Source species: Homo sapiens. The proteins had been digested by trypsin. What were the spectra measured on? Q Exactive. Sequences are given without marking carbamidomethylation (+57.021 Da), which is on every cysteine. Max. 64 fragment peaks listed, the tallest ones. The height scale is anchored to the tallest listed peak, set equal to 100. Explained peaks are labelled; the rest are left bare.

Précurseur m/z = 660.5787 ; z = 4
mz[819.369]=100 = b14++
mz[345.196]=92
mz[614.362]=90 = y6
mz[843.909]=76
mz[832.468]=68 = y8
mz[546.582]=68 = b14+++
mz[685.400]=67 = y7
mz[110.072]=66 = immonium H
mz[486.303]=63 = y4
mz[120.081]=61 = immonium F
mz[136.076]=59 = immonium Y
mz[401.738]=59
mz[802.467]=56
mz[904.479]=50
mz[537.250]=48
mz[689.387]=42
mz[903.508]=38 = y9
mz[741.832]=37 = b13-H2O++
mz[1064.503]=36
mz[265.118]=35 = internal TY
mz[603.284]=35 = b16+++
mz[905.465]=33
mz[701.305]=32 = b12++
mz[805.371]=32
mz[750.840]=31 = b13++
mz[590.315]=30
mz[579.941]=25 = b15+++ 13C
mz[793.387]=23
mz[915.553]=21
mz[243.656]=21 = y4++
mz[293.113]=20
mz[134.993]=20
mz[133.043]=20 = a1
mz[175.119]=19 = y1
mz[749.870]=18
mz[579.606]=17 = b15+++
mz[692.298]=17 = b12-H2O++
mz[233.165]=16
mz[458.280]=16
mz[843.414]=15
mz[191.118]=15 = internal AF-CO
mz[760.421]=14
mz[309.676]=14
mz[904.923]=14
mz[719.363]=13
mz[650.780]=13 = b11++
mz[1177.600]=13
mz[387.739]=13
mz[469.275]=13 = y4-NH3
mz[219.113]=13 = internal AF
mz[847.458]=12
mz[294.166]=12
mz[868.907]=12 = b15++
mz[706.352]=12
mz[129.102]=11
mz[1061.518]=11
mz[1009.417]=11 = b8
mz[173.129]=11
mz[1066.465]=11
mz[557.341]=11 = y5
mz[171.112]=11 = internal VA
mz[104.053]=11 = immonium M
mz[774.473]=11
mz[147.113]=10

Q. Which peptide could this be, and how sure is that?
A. CTYRPAMEGPHTVHVAFAGAPITR
Confidence: 0.99